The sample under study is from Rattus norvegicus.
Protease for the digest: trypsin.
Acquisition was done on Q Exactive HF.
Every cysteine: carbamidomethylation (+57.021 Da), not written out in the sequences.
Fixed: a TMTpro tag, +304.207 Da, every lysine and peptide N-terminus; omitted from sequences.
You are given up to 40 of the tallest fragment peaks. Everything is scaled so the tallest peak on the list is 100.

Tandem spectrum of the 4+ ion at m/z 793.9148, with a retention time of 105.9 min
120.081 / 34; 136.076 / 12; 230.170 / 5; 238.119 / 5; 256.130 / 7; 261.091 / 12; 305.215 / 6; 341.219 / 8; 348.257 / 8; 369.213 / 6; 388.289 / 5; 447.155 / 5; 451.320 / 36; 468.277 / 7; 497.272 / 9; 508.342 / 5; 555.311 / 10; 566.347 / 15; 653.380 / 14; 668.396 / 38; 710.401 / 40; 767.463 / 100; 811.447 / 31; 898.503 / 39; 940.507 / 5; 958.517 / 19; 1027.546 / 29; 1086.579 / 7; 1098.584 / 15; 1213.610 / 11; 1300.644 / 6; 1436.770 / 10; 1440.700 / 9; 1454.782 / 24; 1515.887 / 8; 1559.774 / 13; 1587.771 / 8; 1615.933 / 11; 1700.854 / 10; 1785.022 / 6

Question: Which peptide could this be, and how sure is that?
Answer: YSLVMEADSGTFLPTGLQFTGSDK [very strong]

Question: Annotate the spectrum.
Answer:
451.320 y(1) +K
566.347 y(2) +D
653.380 y(3) +S
710.401 y(4) +G
811.447 y(5) +T
958.517 y(6) +F
1086.579 y(7) +Q
1454.782 y(11)
468.277 b(1) +Y
555.311 b(2) +S
668.396 b(3) +L
767.463 b(4) +V
898.503 b(5) +M
1027.546 b(6) +E
1098.584 b(7) +A
1213.610 b(8) +D
1300.644 b(9) +S
940.507 y(6)-H2O
1436.770 y(11)-H2O
1440.700 b(11)-H2O
1587.771 b(12)-H2O
1700.854 b(13)-H2O
238.119 internal-PTG-H2O
256.130 internal-PTG
261.091 internal-ME
369.213 internal-LPTG
447.155 internal-MEAD
497.272 internal-PTGLQ
120.081 imm F
136.076 imm Y
305.215 cleaved tag